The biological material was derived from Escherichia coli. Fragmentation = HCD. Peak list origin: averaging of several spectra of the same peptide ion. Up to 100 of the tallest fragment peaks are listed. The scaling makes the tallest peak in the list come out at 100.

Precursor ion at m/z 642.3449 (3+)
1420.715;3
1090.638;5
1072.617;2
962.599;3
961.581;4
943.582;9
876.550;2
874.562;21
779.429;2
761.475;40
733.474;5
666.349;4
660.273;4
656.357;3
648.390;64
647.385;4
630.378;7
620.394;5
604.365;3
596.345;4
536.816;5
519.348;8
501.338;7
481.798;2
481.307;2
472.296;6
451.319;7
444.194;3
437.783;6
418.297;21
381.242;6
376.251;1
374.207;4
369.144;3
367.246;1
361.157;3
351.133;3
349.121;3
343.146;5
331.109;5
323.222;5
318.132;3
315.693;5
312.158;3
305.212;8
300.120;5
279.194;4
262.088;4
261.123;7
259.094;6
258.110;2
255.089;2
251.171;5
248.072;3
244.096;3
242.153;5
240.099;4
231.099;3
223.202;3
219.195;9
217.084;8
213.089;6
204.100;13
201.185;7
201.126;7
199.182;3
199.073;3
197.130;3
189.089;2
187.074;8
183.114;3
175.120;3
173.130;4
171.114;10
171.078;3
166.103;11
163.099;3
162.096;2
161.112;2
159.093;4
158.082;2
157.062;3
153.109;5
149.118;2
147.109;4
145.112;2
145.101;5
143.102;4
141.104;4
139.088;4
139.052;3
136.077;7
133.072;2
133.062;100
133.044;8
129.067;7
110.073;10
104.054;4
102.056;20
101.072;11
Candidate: [iTRAQ8plex]-LTEILSETC[Carbamidomethyl]SIIGAN (almost certain, 99%)
Modified residues: an iTRAQ 8-plex tag on the N-terminus and carbamidomethylation on C9
Molecular formula: C75[13C]7H141N20[15N]O29S
Calculated mass: 1924.0130 Da
Share of listed intensity explained: 67%
Source protein: S-adenosylmethionine decarboxylase proenzyme (speD, P0A7F6)
Location: 48-62
Marked peaks: {"101.072": "internal GA-CO", "102.056": "imm(E)", "129.067": "internal GA", "133.044": "imm(C(cam))", "133.062": "y1", "171.114": "internal IG", "173.130": "internal LS-CO", "183.114": "internal LS-H2O", "187.074": "y2-NH3", "189.089": "internal SE-CO", "199.073": "internal SE-H2O", "201.126": "internal LS", "204.100": "y2", "213.089": "internal TE-H2O", "217.084": "internal SE", "231.099": "internal TE", "242.153": "internal IGA", "244.096": "y3-NH3", "248.072": "internal C[Carbamidomethyl]S", "261.123": "y3", "262.088": "internal TC[Carbamidomethyl]", "300.120": "internal SET-H2O", "305.212": "tag ion", "318.132": "internal SET", "331.109": "internal TC[Carbamidomethyl]S-H2O", "343.146": "internal C[Carbamidomethyl]SI-H2O", "349.121": "internal TC[Carbamidomethyl]S", "361.157": "internal C[Carbamidomethyl]SI", "374.207": "y4", "418.297": "b1", "501.338": "b2-H2O", "519.348": "b2", "620.394": "a3", "630.378": "b3-H2O", "648.390": "b3", "733.474": "a4", "761.475": "b4", "874.562": "b5", "943.582": "b6-H2O", "1072.617": "b7-H2O", "1090.638": "b7"}